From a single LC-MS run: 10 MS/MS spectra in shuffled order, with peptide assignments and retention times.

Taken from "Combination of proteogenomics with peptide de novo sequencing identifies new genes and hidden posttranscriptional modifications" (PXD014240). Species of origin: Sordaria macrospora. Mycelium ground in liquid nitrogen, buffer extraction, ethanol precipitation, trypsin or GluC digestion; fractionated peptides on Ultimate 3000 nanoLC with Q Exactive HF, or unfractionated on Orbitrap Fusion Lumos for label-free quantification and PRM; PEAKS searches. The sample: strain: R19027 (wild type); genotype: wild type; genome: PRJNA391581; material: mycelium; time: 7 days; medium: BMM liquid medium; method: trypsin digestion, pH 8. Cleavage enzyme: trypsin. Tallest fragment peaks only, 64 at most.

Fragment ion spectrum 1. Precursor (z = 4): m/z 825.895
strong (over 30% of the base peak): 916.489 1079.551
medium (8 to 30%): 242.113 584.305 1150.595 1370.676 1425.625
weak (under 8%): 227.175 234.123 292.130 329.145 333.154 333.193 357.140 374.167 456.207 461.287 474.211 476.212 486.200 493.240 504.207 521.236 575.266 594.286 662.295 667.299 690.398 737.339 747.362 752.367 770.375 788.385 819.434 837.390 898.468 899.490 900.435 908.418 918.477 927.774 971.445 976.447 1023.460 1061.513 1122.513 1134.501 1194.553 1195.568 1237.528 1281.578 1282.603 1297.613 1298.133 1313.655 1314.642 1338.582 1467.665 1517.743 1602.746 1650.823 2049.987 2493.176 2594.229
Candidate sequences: {"STANFWTSEQVKDSTTFGYAYPETQKWK": "99%"}
Matched peaks:
916.49 → y7
1079.55 → y8
1150.60 → y9
1370.68 → y11
242.11 → b3-H2O
584.31 → int(PETQK)
2493.18 → y21
521.24 → b5
2594.23 → y22
690.40 → y5
374.17 → b4
504.21 → b5-NH3
1313.66 → y10
357.14 → b4-NH3
2049.99 → y17
1297.61 → y22++
819.43 → y6
333.15 → int(ANF)
493.24 → a5
333.19 → y2
1517.74 → y12
456.21 → int(PETQ)
898.47 → y7-H2O
461.29 → y3
292.13 → int(GYA)
tR = 59.8 min

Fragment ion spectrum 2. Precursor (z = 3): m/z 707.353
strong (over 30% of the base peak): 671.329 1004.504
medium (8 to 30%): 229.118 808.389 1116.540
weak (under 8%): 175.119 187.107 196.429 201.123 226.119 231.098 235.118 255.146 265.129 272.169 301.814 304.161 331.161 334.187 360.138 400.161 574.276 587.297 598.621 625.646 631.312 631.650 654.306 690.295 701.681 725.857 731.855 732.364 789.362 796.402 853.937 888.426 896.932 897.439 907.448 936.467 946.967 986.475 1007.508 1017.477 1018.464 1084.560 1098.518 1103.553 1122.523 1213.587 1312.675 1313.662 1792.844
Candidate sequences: {"IDVSDKTEEVPVHPGMNPR": "99%"}
Matched peaks:
671.33 → y6
1004.50 → y9
808.39 → y7
1116.54 → b10
229.12 → b2
574.28 → y5
1312.68 → b12
888.43 → b8
1017.48 → b9
907.45 → y8
1792.84 → y16
360.14 → int(TEE)
731.86 → y13++
201.12 → a2
1213.59 → b11
334.19 → int(PVH)
187.11 → int(VS)
175.12 → y1
631.31 → y17+++
255.15 → y2-NH3
654.31 → y6-NH3
272.17 → y2
235.12 → int(HP)
701.68 → precursor-NH3+++
1098.52 → b10-H2O
331.16 → int(SDK)
896.93 → y16++
231.10 → int(TE)
400.16 → int(PGMN)
tR = 34.3 min

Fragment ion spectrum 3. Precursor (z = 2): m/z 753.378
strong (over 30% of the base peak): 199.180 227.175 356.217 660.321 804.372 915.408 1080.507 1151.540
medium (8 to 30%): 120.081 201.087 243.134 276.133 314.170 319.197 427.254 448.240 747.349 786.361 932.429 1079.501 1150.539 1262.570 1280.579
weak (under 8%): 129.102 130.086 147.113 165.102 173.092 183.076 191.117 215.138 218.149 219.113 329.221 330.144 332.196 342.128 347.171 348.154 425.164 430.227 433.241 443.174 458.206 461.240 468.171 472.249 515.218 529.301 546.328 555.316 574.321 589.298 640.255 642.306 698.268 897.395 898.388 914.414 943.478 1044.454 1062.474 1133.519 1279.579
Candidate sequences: {"LLEAFQGSPDETAK": "99%"}
Matched peaks:
804.37 → y8
199.18 → a2
227.18 → b2
915.41 → y9-NH3
660.32 → y6
356.22 → b3
120.08 → F immonium
747.35 → y7
1079.50 → y10
932.43 → y9
314.17 → int(LEA)
427.25 → b4
448.24 → y4
201.09 → int(EA)
243.13 → int(LE)
319.20 → y3
276.13 → int(FQ)
1150.54 → y11
786.36 → y8-H2O
914.41 → y9-H2O
348.15 → int(EAF)
461.24 → int(LEAF)
1279.58 → y12
342.13 → int(PDE)
147.11 → y1
574.32 → b5
219.11 → int(AF)
330.14 → int(EAF-H2O)
443.17 → int(PDET)
347.17 → int(AFQ)
218.15 → y2
1062.47 → y10-NH3
546.33 → a5
642.31 → y6-H2O
129.10 → y1-H2O
173.09 → int(TA)
191.12 → int(AF-CO)
1133.52 → y11-NH3
458.21 → y9-NH3++
215.14 → int(LE-CO)
943.48 → b9
130.09 → y1-NH3
430.23 → y4-H2O
183.08 → int(EA-H2O)
tR = 42.8 min

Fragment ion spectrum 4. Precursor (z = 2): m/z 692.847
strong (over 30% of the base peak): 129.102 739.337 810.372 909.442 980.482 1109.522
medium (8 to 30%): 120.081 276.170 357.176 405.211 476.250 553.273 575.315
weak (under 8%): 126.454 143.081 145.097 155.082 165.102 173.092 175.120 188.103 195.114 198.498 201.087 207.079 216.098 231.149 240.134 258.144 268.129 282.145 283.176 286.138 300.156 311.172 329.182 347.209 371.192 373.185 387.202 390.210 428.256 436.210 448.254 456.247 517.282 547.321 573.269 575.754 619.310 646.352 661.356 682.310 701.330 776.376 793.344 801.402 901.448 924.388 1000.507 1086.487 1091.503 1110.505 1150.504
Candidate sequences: {"FKEAVAGEYGSAR": "99%"}
Matched peaks:
810.37 → y8
1109.52 → y11
980.48 → y10
909.44 → y9
739.34 → y7
276.17 → b2
405.21 → b3
553.27 → y5
575.32 → b5
357.18 → int(VAGE)
476.25 → b4
120.08 → F immonium
1091.50 → y11-H2O
619.31 → y12++
682.31 → y6
646.35 → b6
240.13 → int(KE-H2O)
387.20 → b3-H2O
311.17 → int(KEA-H2O)
300.16 → int(EAV)
175.12 → y1
216.10 → int(GSA)
329.18 → int(KEA)
547.32 → a5
390.21 → y4
258.14 → int(KE)
282.15 → int(EAV-H2O)
371.19 → int(EAVA)
793.34 → y8-NH3
201.09 → int(EA)
173.09 → int(EA-CO)
448.25 → a4
373.19 → y4-NH3
tR = 15.5 min

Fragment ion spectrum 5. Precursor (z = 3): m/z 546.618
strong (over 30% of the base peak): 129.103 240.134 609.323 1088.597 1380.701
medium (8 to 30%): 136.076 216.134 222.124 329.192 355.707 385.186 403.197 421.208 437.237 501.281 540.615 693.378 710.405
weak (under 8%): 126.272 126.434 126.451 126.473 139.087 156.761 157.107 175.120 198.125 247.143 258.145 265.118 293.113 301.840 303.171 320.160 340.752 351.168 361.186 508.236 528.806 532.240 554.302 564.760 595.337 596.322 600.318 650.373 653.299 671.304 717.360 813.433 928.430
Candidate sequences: {"EKYESKYPGARPGR": "99%"}
Matched peaks:
1380.70 → y12
1088.60 → y10
240.13 → b2-H2O
609.32 → y11++
710.41 → y7
540.62 → precursor-H2O+++
136.08 → Y immonium
421.21 → b3
216.13 → int(SK)
693.38 → y7-NH3
437.24 → y8++
501.28 → y9++
355.71 → y7++
403.20 → b3-H2O
329.19 → y3
600.32 → y11-H2O++
258.15 → b2
293.11 → int(YE)
532.24 → b4-H2O
175.12 → y1
596.32 → y6-NH3
265.12 → int(YE-CO)
198.13 → int(SK-H2O)
157.11 → y1-H2O
tR = 3.3 min

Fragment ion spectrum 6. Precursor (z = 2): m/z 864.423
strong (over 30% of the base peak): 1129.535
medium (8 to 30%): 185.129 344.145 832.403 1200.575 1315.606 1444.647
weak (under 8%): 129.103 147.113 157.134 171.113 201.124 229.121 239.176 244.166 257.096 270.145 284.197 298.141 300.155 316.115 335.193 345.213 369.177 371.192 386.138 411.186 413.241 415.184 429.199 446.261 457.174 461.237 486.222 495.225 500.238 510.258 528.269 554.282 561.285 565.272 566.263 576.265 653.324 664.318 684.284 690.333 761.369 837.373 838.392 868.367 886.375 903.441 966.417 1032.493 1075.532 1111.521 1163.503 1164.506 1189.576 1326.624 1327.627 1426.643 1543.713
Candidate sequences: {"LAVEDAPEAAAEDTTPK": "99%"}
Matched peaks:
1129.54 → y11
1315.61 → y13
185.13 → b2
1200.58 → y12
1444.65 → y14
832.40 → y8
344.15 → int(VED)
565.27 → y11++
903.44 → y9
761.37 → y7
244.17 → y2
284.20 → b3
1032.49 → y10
157.13 → a2
415.18 → int(AVED)
561.29 → y5
446.26 → y4
229.12 → int(VE)
300.16 → int(AVE)
528.27 → b5
690.33 → y6
316.12 → int(EDA)
1543.71 → y15
1111.52 → y11-H2O
171.11 → int(AV)
129.10 → y1-H2O
298.14 → int(APE)
147.11 → y1
510.26 → b5-H2O
413.24 → b4
201.12 → int(VE-CO)
369.18 → int(APEA)
1426.64 → y14-H2O
345.21 → y3
tR = 39.6 min

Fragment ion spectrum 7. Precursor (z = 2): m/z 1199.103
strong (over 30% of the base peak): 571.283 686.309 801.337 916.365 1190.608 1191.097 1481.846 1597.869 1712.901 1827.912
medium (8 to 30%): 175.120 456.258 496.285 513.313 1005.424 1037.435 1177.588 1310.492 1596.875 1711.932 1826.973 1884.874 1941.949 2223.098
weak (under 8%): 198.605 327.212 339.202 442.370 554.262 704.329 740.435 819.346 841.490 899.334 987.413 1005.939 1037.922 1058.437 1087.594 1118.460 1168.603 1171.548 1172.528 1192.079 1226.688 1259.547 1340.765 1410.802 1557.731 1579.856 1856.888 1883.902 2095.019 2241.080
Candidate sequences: {"RAVEDDDDAAISAVQTGGIPIQR": "99%"}
Matched peaks:
916.37 → b8
1481.85 → y15
801.34 → b7
571.28 → b5
686.31 → b6
1190.61 → precursor-NH3++
1596.88 → y16
1884.87 → b19
513.31 → y4
496.29 → y4-NH3
175.12 → y1
2223.10 → b22
456.26 → b4
1941.95 → y19
2241.08 → y22
1856.89 → a19
1226.69 → y12
2095.02 → b21
740.44 → y7
899.33 → b8-NH3
841.49 → y8
1410.80 → y14
554.26 → b5-NH3
1579.86 → y16-NH3
339.20 → int(PIQ)
987.41 → b9
1058.44 → b10
327.21 → b3
tR = 52.6 min

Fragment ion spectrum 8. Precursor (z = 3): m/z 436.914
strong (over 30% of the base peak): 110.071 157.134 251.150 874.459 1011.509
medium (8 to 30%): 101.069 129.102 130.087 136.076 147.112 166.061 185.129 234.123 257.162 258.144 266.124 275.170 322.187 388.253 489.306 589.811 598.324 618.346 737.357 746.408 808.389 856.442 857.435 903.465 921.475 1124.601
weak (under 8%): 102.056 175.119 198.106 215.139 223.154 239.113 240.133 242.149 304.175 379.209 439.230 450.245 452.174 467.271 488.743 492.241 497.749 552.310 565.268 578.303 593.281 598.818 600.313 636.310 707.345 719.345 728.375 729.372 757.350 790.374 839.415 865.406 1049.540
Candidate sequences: {"LALHQQETLQK": "99%"}
Matched peaks:
1011.51 → y8
157.13 → a2
110.07 → H immonium
874.46 → y7
251.15 → int(LH)
129.10 → y1-H2O
598.32 → y10++
147.11 → y1
857.44 → y7-NH3
258.14 → y2-NH3
185.13 → b2
322.19 → int(ALH)
1124.60 → y9
489.31 → y4
275.17 → y2
746.41 → y6
266.12 → int(HQ)
618.35 → y5
921.48 → b8
130.09 → y1-NH3
856.44 → y7-H2O
589.81 → y10-NH3++
257.16 → y2-H2O
388.25 → y3
903.47 → b8-H2O
729.37 → y6-NH3
450.25 → int(ALHQ)
223.15 → int(LH-CO)
497.75 → y8-NH3++
379.21 → int(LHQ)
215.14 → int(TL)
102.06 → E immonium
242.15 → int(LQ)
tR = 14.4 min

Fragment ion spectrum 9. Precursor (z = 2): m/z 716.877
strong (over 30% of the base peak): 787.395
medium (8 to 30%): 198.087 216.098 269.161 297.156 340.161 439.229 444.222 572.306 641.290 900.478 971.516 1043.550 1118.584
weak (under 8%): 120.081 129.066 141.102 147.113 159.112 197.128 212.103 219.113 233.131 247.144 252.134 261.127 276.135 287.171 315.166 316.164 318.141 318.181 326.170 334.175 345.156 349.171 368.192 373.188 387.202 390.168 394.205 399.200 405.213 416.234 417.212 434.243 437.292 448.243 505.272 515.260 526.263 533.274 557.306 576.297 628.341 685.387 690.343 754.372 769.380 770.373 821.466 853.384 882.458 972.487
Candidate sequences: {"GASVFAIPNQVSDK": "99%"}
Matched peaks:
787.40 → y7
1118.58 → y10
900.48 → y8
971.52 → y9
297.16 → b4-H2O
216.10 → b3
444.22 → b5-H2O
198.09 → b3-H2O
340.16 → int(PNQ)
439.23 → int(PNQV)
641.29 → int(PNQVSD)
515.26 → b6-H2O
120.08 → F immonium
315.17 → b4
287.17 → a4
349.17 → y3
769.38 → y7-H2O
448.24 → y4
770.37 → y7-NH3
533.27 → b6
576.30 → y5
219.11 → int(FA)
690.34 → y6
212.10 → int(PN)
526.26 → int(PNQVS)
247.14 → int(VF)
316.16 → int(SVF-H2O)
405.21 → int(ASVF)
129.07 → b2
318.18 → int(VFA)
628.34 → b7-H2O
334.18 → int(SVF)
147.11 → y1
394.21 → y7++
tR = 51.0 min

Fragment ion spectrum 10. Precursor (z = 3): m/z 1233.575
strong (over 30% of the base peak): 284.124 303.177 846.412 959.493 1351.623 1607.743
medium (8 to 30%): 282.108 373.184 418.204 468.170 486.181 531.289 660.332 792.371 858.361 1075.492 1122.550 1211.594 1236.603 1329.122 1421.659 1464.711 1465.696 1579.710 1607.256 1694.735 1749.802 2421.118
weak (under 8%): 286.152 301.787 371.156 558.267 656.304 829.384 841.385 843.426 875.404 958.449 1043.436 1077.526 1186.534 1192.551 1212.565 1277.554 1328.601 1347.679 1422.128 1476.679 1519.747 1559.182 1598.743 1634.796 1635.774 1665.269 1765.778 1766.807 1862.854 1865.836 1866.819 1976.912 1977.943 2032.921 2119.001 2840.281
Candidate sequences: {"DSPADPFQGQPHPPTFLTADDIDNYIWEIDQR": "99%"}
Matched peaks:
284.12 → int(PAD)
846.41 → y6
303.18 → y2
959.49 → y7
1351.62 → y10
660.33 → y5
1236.60 → y9
1579.71 → y12
1122.55 → y8
1607.26 → y27++
418.20 → y3
1211.59 → y20++
373.18 → int(PFQ)
282.11 → b3-H2O
1464.71 → y11
531.29 → y4
858.36 → b8
1694.74 → y13
468.17 → b5-H2O
486.18 → b5
1043.44 → b10
371.16 → b4
1866.82 → y15
1765.78 → y14
656.30 → int(PADPFQ)
558.27 → int(PFQGQ)
1277.55 → b12
958.45 → b18-H2O++
1476.68 → y25-NH3++
1598.74 → y27-NH3++
829.38 → y6-NH3
286.15 → y2-NH3
tR = 103.7 min